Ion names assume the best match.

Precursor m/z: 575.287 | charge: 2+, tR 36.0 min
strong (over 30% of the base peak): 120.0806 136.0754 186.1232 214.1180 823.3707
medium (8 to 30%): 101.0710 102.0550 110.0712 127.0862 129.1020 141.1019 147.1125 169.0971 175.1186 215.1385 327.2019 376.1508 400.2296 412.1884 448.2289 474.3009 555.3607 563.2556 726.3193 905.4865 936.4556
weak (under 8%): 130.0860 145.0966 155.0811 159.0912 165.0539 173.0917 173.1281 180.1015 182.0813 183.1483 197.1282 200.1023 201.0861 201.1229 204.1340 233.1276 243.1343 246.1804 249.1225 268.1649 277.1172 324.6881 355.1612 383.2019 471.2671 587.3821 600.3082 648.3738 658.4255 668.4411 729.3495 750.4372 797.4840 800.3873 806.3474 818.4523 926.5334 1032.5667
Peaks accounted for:
imm(Y): 136.0754
imm(W): 159.0912
y1: 175.1186
a2: 186.1232
b2: 214.1180
b3: 327.2019
int PYD: 376.1508
y6²⁺: 412.1884
y3: 448.2289
y4: 563.2556
y5: 726.3193
y6-NH3: 806.3474
y6: 823.3707
y7: 936.4556
Proposed peptide: NVLPYDWSR
Match probability: 0.99
Explained intensity: 52%; Backbone bonds with an ion: 6 of 8; Protein's organism: Homo sapiens; Precursor neutral mass: 1148.559 Da

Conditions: Material from Homo sapiens was analysed. Sample conditions: run type: fraction series; strain: HCCLM3; material: cells; health: hepatocellular carcinoma; method: Q Exactive, data-dependent LC-MS/MS. Fragmentation used: HCD.